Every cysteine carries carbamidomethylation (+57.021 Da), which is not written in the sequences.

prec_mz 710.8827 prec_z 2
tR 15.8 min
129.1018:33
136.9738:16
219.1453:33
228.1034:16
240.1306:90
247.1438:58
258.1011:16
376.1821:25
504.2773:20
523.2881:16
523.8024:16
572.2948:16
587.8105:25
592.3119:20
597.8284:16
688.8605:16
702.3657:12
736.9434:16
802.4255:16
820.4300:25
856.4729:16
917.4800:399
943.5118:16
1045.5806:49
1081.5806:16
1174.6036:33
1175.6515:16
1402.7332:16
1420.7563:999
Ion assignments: a2 219.1453, b2 247.1438, b3 376.1821, b4 504.2773, y9^2 523.2881, y10^2 587.8105, y5 592.3119, p-NH3^2 702.3657, y7-H2O 802.4255, y7 820.4300, y8 917.4800, y9 1045.5806, y10 1174.6036, p 1420.7563
Interpretation: FVEKPVEFVGNR 90%
Mods: none
Formula: C66H101N17O18
Monoisotopic mass: 1419.7510 Da
Backbone bonds with an ion: 5 of 11
Neutral mass: 1419.751 Da

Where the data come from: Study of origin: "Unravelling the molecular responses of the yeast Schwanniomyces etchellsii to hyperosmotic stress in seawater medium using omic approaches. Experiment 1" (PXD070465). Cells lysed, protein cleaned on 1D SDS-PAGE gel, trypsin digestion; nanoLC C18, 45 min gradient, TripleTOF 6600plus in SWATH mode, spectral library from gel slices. Conditions of this sample: organism: Schwanniomyces etchellsii; strain: CECT 11406; material: yeast cells. Protease used: trypsin. Instrument: TripleTOF 6600+.